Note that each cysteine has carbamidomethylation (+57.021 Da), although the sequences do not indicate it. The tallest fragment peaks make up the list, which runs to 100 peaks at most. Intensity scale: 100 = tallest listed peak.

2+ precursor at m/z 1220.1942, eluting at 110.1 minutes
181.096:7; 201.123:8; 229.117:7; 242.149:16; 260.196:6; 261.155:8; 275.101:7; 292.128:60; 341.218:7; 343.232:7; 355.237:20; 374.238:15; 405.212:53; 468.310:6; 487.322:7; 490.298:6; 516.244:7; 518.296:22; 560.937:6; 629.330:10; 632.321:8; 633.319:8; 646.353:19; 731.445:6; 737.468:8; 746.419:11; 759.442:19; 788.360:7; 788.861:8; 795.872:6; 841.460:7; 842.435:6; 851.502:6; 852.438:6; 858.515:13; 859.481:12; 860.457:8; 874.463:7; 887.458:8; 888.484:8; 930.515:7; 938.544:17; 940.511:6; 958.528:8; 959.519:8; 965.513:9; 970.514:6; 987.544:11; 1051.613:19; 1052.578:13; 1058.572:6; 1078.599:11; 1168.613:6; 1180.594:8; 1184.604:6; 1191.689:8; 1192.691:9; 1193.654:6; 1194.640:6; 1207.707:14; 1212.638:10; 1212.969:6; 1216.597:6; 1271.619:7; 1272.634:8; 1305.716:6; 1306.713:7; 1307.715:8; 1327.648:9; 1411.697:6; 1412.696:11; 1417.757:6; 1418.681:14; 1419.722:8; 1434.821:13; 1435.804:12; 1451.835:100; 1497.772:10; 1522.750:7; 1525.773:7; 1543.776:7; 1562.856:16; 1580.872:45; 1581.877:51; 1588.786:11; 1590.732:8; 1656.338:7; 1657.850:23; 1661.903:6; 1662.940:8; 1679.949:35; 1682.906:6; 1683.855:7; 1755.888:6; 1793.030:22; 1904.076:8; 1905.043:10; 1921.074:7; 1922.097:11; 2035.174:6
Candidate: YQLLQLVEPFGVISNHLILNK selected as M+1
How sure: 0.90
Mods: none | Molecular formula: C115H184N28O30 | Theoretical neutral mass: 2437.3733 Da | Intensity explained: 55% | Bonds covered: 15 of 20 | Protein: Matrin-3 (MATR3, P43243) | Location: 413-433 | Order taken from the database: Y1-Q2, P9-F10, G11-V12, H16-L17, N20-K21
Peaks accounted for: 201.123 [int. IS], 229.117 [int. VE], 242.149 [int. QL], 261.155 [y2], 275.101 [b2-NH3], 292.128 [b2], 341.218 [int. QLV], 374.238 [y3], 405.212 [b3], 487.322 [y4], 490.298 [a4], 518.296 [b4], 629.330 [b5-NH3], 646.353 [b5], 731.445 [a6], 737.468 [y6], 759.442 [b6], 851.502 [y7], 858.515 [b7], 938.544 [y8], 970.514 [b8-NH3], 987.544 [b8], 1051.613 [y9], 1207.707 [y11], 1434.821 [y13-NH3], 1451.835 [y13], 1562.856 [y14-H2O], 1580.872 [y14], 1581.877 [y14 iso1], 1662.940 [y15-NH3], 1679.949 [y15], 1793.030 [y16], 1904.076 [y17-NH3], 1921.074 [y17]

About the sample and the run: The sample analysed here came from Homo sapiens. Sample conditions: strain: NB4; material: cells; medium: RPMI-1640; method: label-free nanoLC-MS/MS, Q Exactive, Top10 HCD. Protease: trypsin. Acquired with HCD fragmentation.